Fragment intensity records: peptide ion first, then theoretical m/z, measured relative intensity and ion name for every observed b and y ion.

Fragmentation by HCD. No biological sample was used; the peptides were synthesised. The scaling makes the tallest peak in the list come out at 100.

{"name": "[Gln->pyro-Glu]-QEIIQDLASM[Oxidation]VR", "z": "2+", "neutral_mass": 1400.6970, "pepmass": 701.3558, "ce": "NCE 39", "peaks": [
  {"mz": 175.119, "i": 60, "annotation": "y1"},
  {"mz": 241.082, "i": 24, "annotation": "b2"},
  {"mz": 274.187, "i": 35, "annotation": "y2"},
  {"mz": 354.166, "i": 100, "annotation": "b3"},
  {"mz": 421.223, "i": 19, "annotation": "y3"},
  {"mz": 467.250, "i": 37, "annotation": "b4"},
  {"mz": 508.255, "i": 82, "annotation": "y4"},
  {"mz": 579.292, "i": 94, "annotation": "y5"},
  {"mz": 595.309, "i": 4, "annotation": "b5"},
  {"mz": 692.376, "i": 63, "annotation": "y6"},
  {"mz": 710.336, "i": 11, "annotation": "b6"},
  {"mz": 807.403, "i": 85, "annotation": "y7"},
  {"mz": 935.461, "i": 64, "annotation": "y8"},
  {"mz": 1048.546, "i": 7, "annotation": "y9"}
]}

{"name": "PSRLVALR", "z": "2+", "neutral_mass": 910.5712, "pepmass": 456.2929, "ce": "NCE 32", "peaks": [
  {"mz": 175.119, "i": 100, "annotation": "y1"},
  {"mz": 185.092, "i": 6, "annotation": "b2"},
  {"mz": 277.176, "i": 4, "annotation": "b5++"},
  {"mz": 288.203, "i": 12, "annotation": "y2"},
  {"mz": 312.695, "i": 8, "annotation": "b6++"},
  {"mz": 341.193, "i": 15, "annotation": "b3"},
  {"mz": 359.240, "i": 11, "annotation": "y3"},
  {"mz": 364.250, "i": 10, "annotation": "y6++"},
  {"mz": 369.237, "i": 4, "annotation": "b7++"},
  {"mz": 407.767, "i": 12, "annotation": "y7++"},
  {"mz": 454.277, "i": 3, "annotation": "b4"},
  {"mz": 458.309, "i": 52, "annotation": "y4"},
  {"mz": 553.346, "i": 10, "annotation": "b5"},
  {"mz": 571.393, "i": 34, "annotation": "y5"},
  {"mz": 624.383, "i": 41, "annotation": "b6"},
  {"mz": 737.467, "i": 37, "annotation": "b7"}
]}

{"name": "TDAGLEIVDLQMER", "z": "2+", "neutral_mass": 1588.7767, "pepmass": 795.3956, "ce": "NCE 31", "peaks": [
  {"mz": 175.119, "i": 22, "annotation": "y1"},
  {"mz": 217.082, "i": 30, "annotation": "b2"},
  {"mz": 288.119, "i": 11, "annotation": "b3"},
  {"mz": 304.162, "i": 8, "annotation": "y2"},
  {"mz": 345.140, "i": 37, "annotation": "b4"},
  {"mz": 435.202, "i": 10, "annotation": "y3"},
  {"mz": 458.225, "i": 24, "annotation": "b5"},
  {"mz": 563.261, "i": 21, "annotation": "y4"},
  {"mz": 587.267, "i": 19, "annotation": "b6"},
  {"mz": 676.345, "i": 36, "annotation": "y5"},
  {"mz": 700.351, "i": 9, "annotation": "b7"},
  {"mz": 791.372, "i": 65, "annotation": "y6"},
  {"mz": 890.440, "i": 100, "annotation": "y7"},
  {"mz": 1003.524, "i": 83, "annotation": "y8"},
  {"mz": 1132.567, "i": 95, "annotation": "y9"},
  {"mz": 1245.651, "i": 12, "annotation": "y10"},
  {"mz": 1302.672, "i": 20, "annotation": "y11"},
  {"mz": 1373.709, "i": 10, "annotation": "y12"}
]}

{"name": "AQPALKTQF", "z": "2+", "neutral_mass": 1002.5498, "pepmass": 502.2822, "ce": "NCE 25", "peaks": [
  {"mz": 166.086, "i": 5, "annotation": "y1"},
  {"mz": 200.103, "i": 44, "annotation": "b2"},
  {"mz": 402.734, "i": 81, "annotation": "y7++"},
  {"mz": 523.287, "i": 3, "annotation": "y4"},
  {"mz": 636.372, "i": 4, "annotation": "y5"},
  {"mz": 707.409, "i": 4, "annotation": "y6"},
  {"mz": 710.420, "i": 1, "annotation": "b7"},
  {"mz": 804.461, "i": 100, "annotation": "y7"},
  {"mz": 838.478, "i": 1, "annotation": "b8"}
]}

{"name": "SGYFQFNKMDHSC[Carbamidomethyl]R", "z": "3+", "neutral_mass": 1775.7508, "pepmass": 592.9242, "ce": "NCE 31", "peaks": [
  {"mz": 145.061, "i": 15, "annotation": "b2"},
  {"mz": 175.119, "i": 15, "annotation": "y1"},
  {"mz": 280.124, "i": 16, "annotation": "y4++"},
  {"mz": 308.124, "i": 52, "annotation": "b3"},
  {"mz": 403.158, "i": 4, "annotation": "y6++"},
  {"mz": 422.182, "i": 24, "annotation": "y3"},
  {"mz": 467.205, "i": 20, "annotation": "y7++"},
  {"mz": 524.227, "i": 31, "annotation": "y8++"},
  {"mz": 559.241, "i": 57, "annotation": "y4"},
  {"mz": 597.761, "i": 71, "annotation": "y9++"},
  {"mz": 661.790, "i": 43, "annotation": "y10++"},
  {"mz": 674.267, "i": 32, "annotation": "y5"},
  {"mz": 735.324, "i": 100, "annotation": "y11++"},
  {"mz": 805.308, "i": 43, "annotation": "y6"},
  {"mz": 816.856, "i": 23, "annotation": "y12++"},
  {"mz": 845.367, "i": 15, "annotation": "y13++"},
  {"mz": 933.403, "i": 21, "annotation": "y7"},
  {"mz": 1047.446, "i": 16, "annotation": "y8"},
  {"mz": 1194.514, "i": 11, "annotation": "y9"}
]}

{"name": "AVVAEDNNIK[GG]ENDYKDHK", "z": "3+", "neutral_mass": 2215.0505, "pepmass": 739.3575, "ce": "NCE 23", "peaks": [
  {"mz": 171.113, "i": 44, "annotation": "b2"},
  {"mz": 270.181, "i": 22, "annotation": "b3"},
  {"mz": 284.172, "i": 12, "annotation": "y2"},
  {"mz": 341.218, "i": 8, "annotation": "b4"},
  {"mz": 399.199, "i": 2, "annotation": "y3"},
  {"mz": 470.261, "i": 4, "annotation": "b5"},
  {"mz": 645.807, "i": 3, "annotation": "y9++"},
  {"mz": 690.357, "i": 3, "annotation": "y5"},
  {"mz": 816.392, "i": 5, "annotation": "y12++"},
  {"mz": 873.906, "i": 22, "annotation": "y13++"},
  {"mz": 938.427, "i": 46, "annotation": "y14++"},
  {"mz": 966.950, "i": 9, "annotation": "b16++"},
  {"mz": 973.946, "i": 100, "annotation": "y15++"},
  {"mz": 1023.480, "i": 91, "annotation": "y16++"},
  {"mz": 1048.469, "i": 2, "annotation": "y8"}
]}

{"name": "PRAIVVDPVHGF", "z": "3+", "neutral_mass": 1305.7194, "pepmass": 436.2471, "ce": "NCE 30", "peaks": [
  {"mz": 166.086, "i": 20, "annotation": "y1"},
  {"mz": 219.645, "i": 5, "annotation": "b4++"},
  {"mz": 223.108, "i": 4, "annotation": "y2"},
  {"mz": 254.161, "i": 3, "annotation": "b2"},
  {"mz": 269.179, "i": 7, "annotation": "b5++"},
  {"mz": 278.648, "i": 21, "annotation": "y5++"},
  {"mz": 325.198, "i": 7, "annotation": "b3"},
  {"mz": 336.161, "i": 4, "annotation": "y6++"},
  {"mz": 360.167, "i": 46, "annotation": "y3"},
  {"mz": 376.227, "i": 3, "annotation": "b7++"},
  {"mz": 438.282, "i": 62, "annotation": "b4"},
  {"mz": 459.235, "i": 7, "annotation": "y4"},
  {"mz": 491.771, "i": 1, "annotation": "y9++"},
  {"mz": 537.351, "i": 100, "annotation": "b5"},
  {"mz": 556.288, "i": 42, "annotation": "y5"},
  {"mz": 636.419, "i": 10, "annotation": "b6"},
  {"mz": 671.315, "i": 22, "annotation": "y6"},
  {"mz": 751.446, "i": 10, "annotation": "b7"},
  {"mz": 770.383, "i": 7, "annotation": "y7"}
]}

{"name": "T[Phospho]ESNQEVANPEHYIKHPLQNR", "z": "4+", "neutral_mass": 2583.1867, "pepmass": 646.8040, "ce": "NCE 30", "peaks": [
  {"mz": 175.119, "i": 5, "annotation": "y1"},
  {"mz": 311.064, "i": 3, "annotation": "b2"},
  {"mz": 314.182, "i": 84, "annotation": "y5++"},
  {"mz": 382.712, "i": 24, "annotation": "y6++"},
  {"mz": 417.220, "i": 14, "annotation": "y3"},
  {"mz": 435.911, "i": 19, "annotation": "y10+++"},
  {"mz": 446.759, "i": 6, "annotation": "y7++"},
  {"mz": 503.301, "i": 7, "annotation": "y8++"},
  {"mz": 511.276, "i": 73, "annotation": "y12+++"},
  {"mz": 530.305, "i": 12, "annotation": "y4"},
  {"mz": 549.290, "i": 18, "annotation": "y13+++"},
  {"mz": 572.969, "i": 23, "annotation": "y14+++"},
  {"mz": 584.833, "i": 27, "annotation": "y9++"},
  {"mz": 605.992, "i": 24, "annotation": "y15+++"},
  {"mz": 627.357, "i": 98, "annotation": "y5"},
  {"mz": 649.006, "i": 18, "annotation": "y16+++"},
  {"mz": 653.362, "i": 66, "annotation": "y10++"},
  {"mz": 691.692, "i": 9, "annotation": "y17+++"},
  {"mz": 717.884, "i": 10, "annotation": "y11++"},
  {"mz": 729.707, "i": 12, "annotation": "y18+++"},
  {"mz": 758.717, "i": 15, "annotation": "y19+++"},
  {"mz": 764.416, "i": 23, "annotation": "y6"},
  {"mz": 766.410, "i": 100, "annotation": "y12++"},
  {"mz": 823.432, "i": 26, "annotation": "y13++"},
  {"mz": 858.950, "i": 33, "annotation": "y14++"},
  {"mz": 892.511, "i": 6, "annotation": "y7"},
  {"mz": 908.484, "i": 19, "annotation": "y15++"},
  {"mz": 973.006, "i": 15, "annotation": "y16++"},
  {"mz": 979.426, "i": 4, "annotation": "b16++"},
  {"mz": 1005.595, "i": 5, "annotation": "y8"},
  {"mz": 1168.659, "i": 4, "annotation": "y9"}
]}

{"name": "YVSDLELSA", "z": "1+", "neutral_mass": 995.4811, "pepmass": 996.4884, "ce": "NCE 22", "peaks": [
  {"mz": 263.139, "i": 2, "annotation": "b2"},
  {"mz": 290.171, "i": 2, "annotation": "y3"},
  {"mz": 350.171, "i": 1, "annotation": "b3"},
  {"mz": 419.214, "i": 4, "annotation": "y4"},
  {"mz": 465.198, "i": 12, "annotation": "b4"},
  {"mz": 532.298, "i": 6, "annotation": "y5"},
  {"mz": 578.282, "i": 25, "annotation": "b5"},
  {"mz": 707.325, "i": 79, "annotation": "b6"},
  {"mz": 734.357, "i": 9, "annotation": "y7"},
  {"mz": 820.409, "i": 100, "annotation": "b7"},
  {"mz": 907.441, "i": 46, "annotation": "b8"}
]}

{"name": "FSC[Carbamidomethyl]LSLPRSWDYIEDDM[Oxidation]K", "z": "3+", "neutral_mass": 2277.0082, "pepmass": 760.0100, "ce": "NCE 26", "peaks": [
  {"mz": 147.113, "i": 3, "annotation": "y1"},
  {"mz": 235.108, "i": 19, "annotation": "b2"},
  {"mz": 294.148, "i": 19, "annotation": "y2"},
  {"mz": 383.668, "i": 2, "annotation": "y6++"},
  {"mz": 395.138, "i": 25, "annotation": "b3"},
  {"mz": 409.175, "i": 5, "annotation": "y3"},
  {"mz": 508.222, "i": 8, "annotation": "b4"},
  {"mz": 524.202, "i": 5, "annotation": "y4"},
  {"mz": 595.254, "i": 3, "annotation": "b5"},
  {"mz": 653.245, "i": 11, "annotation": "y5"},
  {"mz": 675.319, "i": 2, "annotation": "b11++"},
  {"mz": 708.339, "i": 3, "annotation": "b6"},
  {"mz": 737.319, "i": 3, "annotation": "y11++"},
  {"mz": 766.329, "i": 5, "annotation": "y6"},
  {"mz": 785.846, "i": 52, "annotation": "y12++"},
  {"mz": 842.388, "i": 23, "annotation": "y13++"},
  {"mz": 877.914, "i": 1, "annotation": "b14++"},
  {"mz": 885.904, "i": 100, "annotation": "y14++"},
  {"mz": 929.392, "i": 9, "annotation": "y7"},
  {"mz": 942.446, "i": 46, "annotation": "y15++"},
  {"mz": 1022.461, "i": 37, "annotation": "y16++"},
  {"mz": 1044.419, "i": 4, "annotation": "y8"},
  {"mz": 1065.977, "i": 20, "annotation": "y17++"},
  {"mz": 1066.459, "i": 26, "annotation": "b17++"}
]}

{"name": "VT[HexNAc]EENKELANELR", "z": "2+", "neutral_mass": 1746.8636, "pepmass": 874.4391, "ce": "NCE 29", "peaks": [
  {"mz": 175.119, "i": 16, "annotation": "y1"},
  {"mz": 288.203, "i": 50, "annotation": "y2"},
  {"mz": 602.326, "i": 41, "annotation": "y5"},
  {"mz": 608.320, "i": 19, "annotation": "y10++"},
  {"mz": 672.841, "i": 51, "annotation": "y11++"},
  {"mz": 715.410, "i": 66, "annotation": "y6"},
  {"mz": 844.452, "i": 100, "annotation": "y7"},
  {"mz": 972.547, "i": 17, "annotation": "y8"},
  {"mz": 1086.590, "i": 45, "annotation": "y9"},
  {"mz": 1215.633, "i": 12, "annotation": "y10"},
  {"mz": 1344.675, "i": 18, "annotation": "y11"}
]}

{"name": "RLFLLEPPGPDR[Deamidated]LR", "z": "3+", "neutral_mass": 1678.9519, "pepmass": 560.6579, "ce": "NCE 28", "peaks": [
  {"mz": 322.218, "i": 1, "annotation": "b5++"},
  {"mz": 329.188, "i": 3, "annotation": "y5++"},
  {"mz": 386.739, "i": 1, "annotation": "b6++"},
  {"mz": 406.225, "i": 17, "annotation": "y7++"},
  {"mz": 417.261, "i": 1, "annotation": "b3"},
  {"mz": 445.288, "i": 2, "annotation": "y3"},
  {"mz": 454.751, "i": 100, "annotation": "y8++"},
  {"mz": 530.345, "i": 12, "annotation": "b4"},
  {"mz": 643.429, "i": 18, "annotation": "b5"},
  {"mz": 657.368, "i": 5, "annotation": "y5"},
  {"mz": 714.389, "i": 8, "annotation": "y6"},
  {"mz": 772.472, "i": 80, "annotation": "b6"},
  {"mz": 811.442, "i": 24, "annotation": "y7"},
  {"mz": 869.524, "i": 2, "annotation": "b7"},
  {"mz": 908.495, "i": 10, "annotation": "y8"},
  {"mz": 1023.599, "i": 1, "annotation": "b9"}
]}